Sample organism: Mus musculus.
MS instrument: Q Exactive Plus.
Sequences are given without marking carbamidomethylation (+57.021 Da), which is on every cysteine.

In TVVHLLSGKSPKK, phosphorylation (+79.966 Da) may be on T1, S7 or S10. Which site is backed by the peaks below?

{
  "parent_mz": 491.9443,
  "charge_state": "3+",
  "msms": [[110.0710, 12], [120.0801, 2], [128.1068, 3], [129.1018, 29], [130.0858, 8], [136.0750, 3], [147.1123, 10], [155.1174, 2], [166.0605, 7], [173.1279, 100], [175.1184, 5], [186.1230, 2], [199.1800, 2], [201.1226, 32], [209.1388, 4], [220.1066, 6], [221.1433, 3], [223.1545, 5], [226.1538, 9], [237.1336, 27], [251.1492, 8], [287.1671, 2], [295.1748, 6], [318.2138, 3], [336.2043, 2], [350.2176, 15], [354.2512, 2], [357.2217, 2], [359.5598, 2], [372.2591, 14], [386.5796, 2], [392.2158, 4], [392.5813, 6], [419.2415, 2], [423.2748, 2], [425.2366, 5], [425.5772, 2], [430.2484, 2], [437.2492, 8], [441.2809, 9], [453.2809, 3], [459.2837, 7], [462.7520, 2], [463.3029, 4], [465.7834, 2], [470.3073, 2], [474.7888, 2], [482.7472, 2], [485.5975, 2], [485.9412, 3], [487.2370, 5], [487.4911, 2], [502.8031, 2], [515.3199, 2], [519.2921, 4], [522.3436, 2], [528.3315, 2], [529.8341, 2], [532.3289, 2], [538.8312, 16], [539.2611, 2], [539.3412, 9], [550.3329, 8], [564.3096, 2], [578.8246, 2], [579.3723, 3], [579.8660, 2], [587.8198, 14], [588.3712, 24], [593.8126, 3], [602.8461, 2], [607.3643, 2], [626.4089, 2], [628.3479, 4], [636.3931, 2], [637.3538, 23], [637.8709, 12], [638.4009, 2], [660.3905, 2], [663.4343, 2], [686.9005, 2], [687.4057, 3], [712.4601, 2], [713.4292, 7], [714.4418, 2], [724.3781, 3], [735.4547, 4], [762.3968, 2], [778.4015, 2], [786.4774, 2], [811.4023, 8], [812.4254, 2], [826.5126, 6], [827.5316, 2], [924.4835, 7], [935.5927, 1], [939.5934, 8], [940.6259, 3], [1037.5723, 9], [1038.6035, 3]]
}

It is on S10, making the peptide TVVHLLSGKS[+79.9663]PKK. S10, not S7, is consistent with y4 at 539.2611 and y6 at 724.3781. The signal assigned to b2 at 201.1226, y10 2+ at 587.8198 and y11 2+ at 637.3538 is compatible with S10 and not with T1.

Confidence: 99%
Peaks accounted for: 173.1279: a2, 201.1226: b2, 129.1018: y1-H2O, 237.1336: internal VH, 588.3712: y11-H3PO4 2+, 637.3538: y11 2+, 538.8312: y10-H3PO4 2+, 350.2176: internal VHL, 587.8198: y10 2+, 372.2591: y3, 110.0710: imm(H), 147.1123: y1, 226.1538: internal PK, 539.3412: y10-H3PO4 2+ M+1, 441.2809: y4-H3PO4, 1037.5723: y9, 437.2492: b4, 550.3329: b5, 811.4023: y7, 251.1492: internal HL, 939.5934: y9-H3PO4, 130.0858: y1-NH3, 459.2837: p-H3PO4 3+, 924.4835: y8, 713.4292: y7-H3PO4, 826.5126: y8-H3PO4, 223.1545: internal HL-CO, 425.2366: y11 3+, 519.2921: y9 2+, 628.3479: y11-H2O 2+, 209.1388: internal VH-CO, 463.3029: internal VHLL, 392.2158: y10 3+, 724.3781: y6, 221.1433: y4-H3PO4 2+, 485.9412: p-H2O 3+, 687.4057: y12 2+ M+1, 626.4089: y6-H3PO4, 578.8246: y10-H2O 2+, 354.2512: y3-H2O, 186.1230: internal GK, 336.2043: internal VVH, 425.5772: y11 3+ M+1, 686.9005: y12 2+, 539.2611: y4, 419.2415: b4-H2O, 470.3073: y9-H3PO4 2+, 357.2217: y7-H3PO4 2+, 714.4418: y7-H3PO4 M+1, 532.3289: b5-H2O, 522.3436: a5, 502.8031: b10-H3PO4 2+, 462.7520: y8 2+